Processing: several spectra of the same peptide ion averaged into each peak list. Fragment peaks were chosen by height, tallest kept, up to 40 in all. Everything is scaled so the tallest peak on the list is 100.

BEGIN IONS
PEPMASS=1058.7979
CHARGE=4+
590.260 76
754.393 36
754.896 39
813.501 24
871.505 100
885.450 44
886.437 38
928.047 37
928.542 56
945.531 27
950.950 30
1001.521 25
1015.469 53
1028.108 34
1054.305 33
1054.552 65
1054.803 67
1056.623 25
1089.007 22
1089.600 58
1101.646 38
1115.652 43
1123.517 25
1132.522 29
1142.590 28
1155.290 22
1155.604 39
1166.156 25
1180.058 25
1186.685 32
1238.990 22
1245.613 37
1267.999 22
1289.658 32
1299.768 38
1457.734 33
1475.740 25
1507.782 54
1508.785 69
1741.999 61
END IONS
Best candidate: VMVTSHLGRPTEGEYN[Deamidated]EEFSLLPVVNYLKDKLSNPVR (more likely than not); else VMVTSHLGRPTEGEYNEEFSLLPVVN[Deamidated]YLKDKLSNPVR (less likely)
Protein match: Phosphoglycerate kinase (pgk, P0A799)
Residues: 54-90
Species: Escherichia coli
Ions assigned, taking the likeliest candidate: 813.501: y7, 928.542: y8, 1056.623: y9, 1741.999: y15, 871.505: y15^2+, 928.047: y16^2+, 1028.108: y18^2+, 1101.646: y19^2+, 1166.156: y20^2+, 1155.604: y30^3+, 1238.990: y32^3+, 1267.999: y33^3+, 1054.305: p-H2O^4+, 1054.552: p-NH3^4+, 1054.803: p-NH3^4+ isotope

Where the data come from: The sample derives from Escherichia coli. Acquired with HCD fragmentation.